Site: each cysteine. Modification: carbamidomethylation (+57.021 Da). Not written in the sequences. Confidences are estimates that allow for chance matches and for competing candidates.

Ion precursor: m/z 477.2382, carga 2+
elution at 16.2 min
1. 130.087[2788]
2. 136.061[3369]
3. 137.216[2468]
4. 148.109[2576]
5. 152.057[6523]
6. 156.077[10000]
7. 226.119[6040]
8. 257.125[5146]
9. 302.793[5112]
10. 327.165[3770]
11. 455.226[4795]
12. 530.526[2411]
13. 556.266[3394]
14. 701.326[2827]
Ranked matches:
- ATPQTPTTH - 99%
Mods: none
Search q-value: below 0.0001
Protein match: Phosphatidylglycerol--prolipoprotein diacylglyceryl transferase (lgt, B4F2G7)
Protein positions: 286-294
Organism: Proteus mirabilis
Precursor neutral mass: 952.462 Da
Residues the ladder does not order: A1-Q4, P6-T7
Annotated peaks:
156.077 y1
257.125 y2
455.226 y4
327.165 TPQ internal
556.266 y5

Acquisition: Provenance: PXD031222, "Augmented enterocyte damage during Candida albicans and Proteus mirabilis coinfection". Species in the dataset: Candida albicans and Proteus mirabilis HI4320. Experimental condition: strain: HI4320; medium: KBM cell culture medium; treatment: none (unconditioned medium); time: 5 h. Protease for the digest: trypsin. Instrument for these spectra: Q Exactive HF.